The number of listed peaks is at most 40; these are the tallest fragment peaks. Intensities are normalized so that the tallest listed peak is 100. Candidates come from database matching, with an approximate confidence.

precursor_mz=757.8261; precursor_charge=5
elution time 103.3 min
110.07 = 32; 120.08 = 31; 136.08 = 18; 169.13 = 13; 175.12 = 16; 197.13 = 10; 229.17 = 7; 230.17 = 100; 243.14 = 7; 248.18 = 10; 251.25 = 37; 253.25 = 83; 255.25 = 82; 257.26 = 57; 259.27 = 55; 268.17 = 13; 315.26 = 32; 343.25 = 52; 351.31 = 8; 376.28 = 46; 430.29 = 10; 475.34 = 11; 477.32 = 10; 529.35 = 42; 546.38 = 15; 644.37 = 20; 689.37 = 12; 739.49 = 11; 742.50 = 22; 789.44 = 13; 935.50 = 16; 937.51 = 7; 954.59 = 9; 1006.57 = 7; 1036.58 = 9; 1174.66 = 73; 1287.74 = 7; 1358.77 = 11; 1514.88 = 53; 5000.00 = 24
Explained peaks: y1 +K[TMT6plex] (376.28); y2 +T (477.32); b2 +[TMT6plex]-SL (430.29); b3 +V (529.35); b5 +PL (739.49); b7 +SQ (954.59); immonium H (110.07); immonium F (120.08); immonium Y (136.08); whole tag (230.17)
ID: [TMT6plex]-SLVPLSQVELLLPVAIGDYSDFFTSLHHTK[TMT6plex]
Confidence in the match: 60%
Also possible: none found
Observed mass: 3784.094 Da

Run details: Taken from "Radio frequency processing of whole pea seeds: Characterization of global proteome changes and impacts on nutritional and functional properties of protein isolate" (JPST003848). The sample comes from Lathyrus oleraceus subsp. oleraceus. Sample conditions: material: seed protein isolate. enzyme=trypsin. Instrument for these spectra: Q Exactive.